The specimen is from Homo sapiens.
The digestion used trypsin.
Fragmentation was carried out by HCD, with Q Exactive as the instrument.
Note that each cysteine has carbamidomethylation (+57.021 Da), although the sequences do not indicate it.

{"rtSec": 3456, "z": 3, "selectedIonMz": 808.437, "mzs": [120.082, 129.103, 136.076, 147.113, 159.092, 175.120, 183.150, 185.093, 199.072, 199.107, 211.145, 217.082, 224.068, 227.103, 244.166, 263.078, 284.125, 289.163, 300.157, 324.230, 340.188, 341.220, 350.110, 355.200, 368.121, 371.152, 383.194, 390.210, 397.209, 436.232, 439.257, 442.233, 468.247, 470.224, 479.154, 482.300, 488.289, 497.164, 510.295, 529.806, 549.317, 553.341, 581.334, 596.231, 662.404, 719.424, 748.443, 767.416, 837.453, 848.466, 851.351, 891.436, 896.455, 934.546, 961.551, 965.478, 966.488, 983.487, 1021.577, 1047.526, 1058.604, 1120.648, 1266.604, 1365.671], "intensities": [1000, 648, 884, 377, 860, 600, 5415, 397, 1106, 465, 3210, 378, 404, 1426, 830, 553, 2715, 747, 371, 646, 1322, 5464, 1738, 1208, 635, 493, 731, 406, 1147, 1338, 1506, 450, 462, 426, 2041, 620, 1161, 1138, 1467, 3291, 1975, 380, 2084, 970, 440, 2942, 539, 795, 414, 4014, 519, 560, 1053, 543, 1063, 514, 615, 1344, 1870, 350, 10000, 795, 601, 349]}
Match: PIIDAAWESPEGVPIEGIIFGGR - 90%
Formula: C112H171N27O33
Monoisotopic mass: 2422.2533 Da
Share of listed intensity explained: 69%
Bond coverage: 18 of 22
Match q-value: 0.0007
Protein's organism: Homo sapiens
Observed mass: 2422.289 Da
Fragment matches: 120.08 = Imm-F, 159.09 = Imm-W, 175.12 = y1, 183.15 = a2, 185.09 = SP internal, 199.07 = ES-H2O internal, 199.11 = PE-CO internal, 211.15 = b2, 217.08 = ES internal, 227.10 = PE internal, 284.13 = PEG internal, 289.16 = y3, 300.16 = IDA internal, 324.23 = b3, 340.19 = PIE internal, 383.19 = PEGV internal, 397.21 = PIEG internal, 436.23 = y4, 439.26 = b4, 482.30 = a5, 510.30 = b5, 529.81 = y10^2+, 549.32 = y5, 553.34 = a6, 581.33 = b6, 662.40 = y6, 719.42 = y7, 767.42 = b7, 848.47 = y8, 896.46 = b8, 961.55 = y9, 965.48 = b9-H2O, 966.49 = b9-H2O M+1, 983.49 = b9, 1058.60 = y10, 1266.60 = b12, 1365.67 = b13